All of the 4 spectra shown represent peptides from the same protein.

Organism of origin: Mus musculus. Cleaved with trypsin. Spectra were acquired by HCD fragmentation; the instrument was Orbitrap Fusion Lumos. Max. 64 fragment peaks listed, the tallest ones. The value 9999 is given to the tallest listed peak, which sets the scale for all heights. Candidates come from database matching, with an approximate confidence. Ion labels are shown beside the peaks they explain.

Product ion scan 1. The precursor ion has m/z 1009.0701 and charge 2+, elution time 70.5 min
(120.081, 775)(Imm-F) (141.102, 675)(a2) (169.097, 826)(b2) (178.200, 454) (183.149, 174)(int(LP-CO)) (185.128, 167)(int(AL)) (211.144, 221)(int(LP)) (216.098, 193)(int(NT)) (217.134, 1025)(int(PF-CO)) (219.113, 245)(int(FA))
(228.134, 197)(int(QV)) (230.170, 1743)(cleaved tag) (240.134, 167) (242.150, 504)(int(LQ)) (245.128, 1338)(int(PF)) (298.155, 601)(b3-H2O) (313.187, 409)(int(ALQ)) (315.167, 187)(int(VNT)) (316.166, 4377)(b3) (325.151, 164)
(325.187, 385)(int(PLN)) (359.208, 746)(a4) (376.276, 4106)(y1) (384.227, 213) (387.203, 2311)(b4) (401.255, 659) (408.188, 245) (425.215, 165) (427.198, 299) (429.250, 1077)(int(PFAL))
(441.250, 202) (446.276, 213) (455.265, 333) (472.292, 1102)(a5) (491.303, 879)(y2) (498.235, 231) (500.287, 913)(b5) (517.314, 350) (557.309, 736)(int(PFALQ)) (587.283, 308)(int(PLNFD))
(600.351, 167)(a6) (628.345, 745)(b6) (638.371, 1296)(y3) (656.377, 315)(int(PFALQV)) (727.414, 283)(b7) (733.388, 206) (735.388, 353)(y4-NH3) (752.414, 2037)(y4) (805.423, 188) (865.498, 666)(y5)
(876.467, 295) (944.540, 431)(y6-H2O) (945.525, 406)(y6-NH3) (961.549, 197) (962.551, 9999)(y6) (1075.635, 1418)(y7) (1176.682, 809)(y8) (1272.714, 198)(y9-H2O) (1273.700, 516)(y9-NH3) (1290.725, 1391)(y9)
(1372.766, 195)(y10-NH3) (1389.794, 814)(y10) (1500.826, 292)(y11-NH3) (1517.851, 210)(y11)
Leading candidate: APFALQVNTLPLNFDK[+229.1629] (near certain)

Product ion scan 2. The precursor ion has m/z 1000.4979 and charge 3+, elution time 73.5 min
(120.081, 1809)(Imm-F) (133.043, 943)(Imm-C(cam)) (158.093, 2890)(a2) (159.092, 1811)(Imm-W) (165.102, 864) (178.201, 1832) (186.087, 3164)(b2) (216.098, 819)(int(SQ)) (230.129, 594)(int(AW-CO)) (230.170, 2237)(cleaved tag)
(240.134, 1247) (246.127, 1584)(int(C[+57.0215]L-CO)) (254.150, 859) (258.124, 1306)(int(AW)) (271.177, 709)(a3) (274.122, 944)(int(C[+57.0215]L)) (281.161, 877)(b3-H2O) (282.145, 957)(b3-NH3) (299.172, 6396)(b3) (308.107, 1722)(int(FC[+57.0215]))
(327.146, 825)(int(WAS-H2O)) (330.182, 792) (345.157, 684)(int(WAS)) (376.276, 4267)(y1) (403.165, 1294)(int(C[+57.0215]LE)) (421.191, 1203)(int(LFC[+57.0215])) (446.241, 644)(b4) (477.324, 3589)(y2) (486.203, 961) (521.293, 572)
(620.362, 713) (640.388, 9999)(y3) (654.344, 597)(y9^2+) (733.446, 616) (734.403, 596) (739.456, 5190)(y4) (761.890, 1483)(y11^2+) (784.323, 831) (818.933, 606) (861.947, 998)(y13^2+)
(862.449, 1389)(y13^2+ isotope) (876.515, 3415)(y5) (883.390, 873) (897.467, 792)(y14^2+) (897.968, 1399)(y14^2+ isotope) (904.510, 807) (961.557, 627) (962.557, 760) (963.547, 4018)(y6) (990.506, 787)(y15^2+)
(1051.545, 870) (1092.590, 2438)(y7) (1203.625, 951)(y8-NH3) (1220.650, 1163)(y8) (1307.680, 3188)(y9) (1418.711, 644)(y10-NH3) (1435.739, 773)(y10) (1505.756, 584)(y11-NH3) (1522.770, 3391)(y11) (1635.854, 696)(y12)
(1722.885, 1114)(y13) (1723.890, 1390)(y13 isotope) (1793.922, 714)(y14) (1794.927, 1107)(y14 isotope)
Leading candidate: NALFC[+57.0215]LETAWASISQSQESHVYTK[+229.1629] (near certain)

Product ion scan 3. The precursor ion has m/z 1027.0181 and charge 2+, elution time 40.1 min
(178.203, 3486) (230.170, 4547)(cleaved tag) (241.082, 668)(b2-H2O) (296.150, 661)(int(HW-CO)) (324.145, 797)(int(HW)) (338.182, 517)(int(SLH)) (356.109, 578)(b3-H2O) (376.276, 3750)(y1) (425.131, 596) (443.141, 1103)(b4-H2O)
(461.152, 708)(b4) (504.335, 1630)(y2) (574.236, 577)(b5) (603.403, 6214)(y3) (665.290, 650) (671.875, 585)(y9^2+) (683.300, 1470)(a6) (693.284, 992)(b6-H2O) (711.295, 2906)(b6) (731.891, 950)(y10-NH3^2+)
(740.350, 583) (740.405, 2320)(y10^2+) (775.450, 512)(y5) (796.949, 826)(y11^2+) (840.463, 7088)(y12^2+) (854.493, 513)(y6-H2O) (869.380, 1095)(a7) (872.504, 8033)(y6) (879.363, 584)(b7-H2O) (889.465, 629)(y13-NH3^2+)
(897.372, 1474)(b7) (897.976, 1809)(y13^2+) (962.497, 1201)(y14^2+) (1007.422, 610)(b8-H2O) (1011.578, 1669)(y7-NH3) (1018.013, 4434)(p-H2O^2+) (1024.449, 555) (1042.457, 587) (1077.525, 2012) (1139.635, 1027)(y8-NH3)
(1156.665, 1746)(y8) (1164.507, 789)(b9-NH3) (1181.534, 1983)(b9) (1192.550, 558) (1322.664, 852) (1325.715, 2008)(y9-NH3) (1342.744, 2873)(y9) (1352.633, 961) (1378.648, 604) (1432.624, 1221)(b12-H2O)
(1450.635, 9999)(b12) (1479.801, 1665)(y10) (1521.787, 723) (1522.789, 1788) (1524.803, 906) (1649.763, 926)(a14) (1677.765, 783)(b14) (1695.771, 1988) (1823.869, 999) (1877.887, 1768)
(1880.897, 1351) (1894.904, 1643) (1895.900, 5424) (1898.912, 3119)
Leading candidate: EEDSLHWQRPGDVQK[+229.1629] (near certain)

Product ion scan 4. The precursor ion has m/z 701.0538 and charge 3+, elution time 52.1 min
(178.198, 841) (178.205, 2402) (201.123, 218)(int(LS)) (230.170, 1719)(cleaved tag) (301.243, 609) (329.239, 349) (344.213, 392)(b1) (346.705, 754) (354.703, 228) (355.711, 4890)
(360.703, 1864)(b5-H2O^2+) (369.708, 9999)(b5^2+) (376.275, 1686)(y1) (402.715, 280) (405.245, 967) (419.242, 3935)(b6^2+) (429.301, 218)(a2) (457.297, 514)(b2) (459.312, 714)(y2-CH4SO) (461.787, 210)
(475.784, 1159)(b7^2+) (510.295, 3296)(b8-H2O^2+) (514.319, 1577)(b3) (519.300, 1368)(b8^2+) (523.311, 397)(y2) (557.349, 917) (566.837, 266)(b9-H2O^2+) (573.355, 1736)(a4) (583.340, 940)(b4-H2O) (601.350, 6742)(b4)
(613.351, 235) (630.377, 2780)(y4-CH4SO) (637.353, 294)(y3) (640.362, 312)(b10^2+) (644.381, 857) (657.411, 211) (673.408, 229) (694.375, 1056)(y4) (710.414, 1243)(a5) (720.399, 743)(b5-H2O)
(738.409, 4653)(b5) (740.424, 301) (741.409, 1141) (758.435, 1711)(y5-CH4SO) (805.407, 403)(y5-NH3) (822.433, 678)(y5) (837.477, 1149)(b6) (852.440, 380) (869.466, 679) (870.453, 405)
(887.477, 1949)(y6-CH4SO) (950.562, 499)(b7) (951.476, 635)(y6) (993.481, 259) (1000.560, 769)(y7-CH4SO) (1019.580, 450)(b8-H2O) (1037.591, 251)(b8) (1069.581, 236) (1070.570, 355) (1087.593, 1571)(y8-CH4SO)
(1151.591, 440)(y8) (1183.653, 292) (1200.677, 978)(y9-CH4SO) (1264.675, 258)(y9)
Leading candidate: [+229.1629]-NLGSHVLSLEQGNM[+15.9949]K[+229.1629] (near certain)

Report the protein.
Pregnancy zone protein (Pzp, Q61838).

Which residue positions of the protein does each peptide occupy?
NLGSHVLSLEQGNMK (506-520), NALFCLETAWASISQSQESHVYTK (1136-1159), EEDSLHWQRPGDVQK (1189-1203), APFALQVNTLPLNFDK (1358-1373).

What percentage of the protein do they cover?
70 of 1495 residues (5%).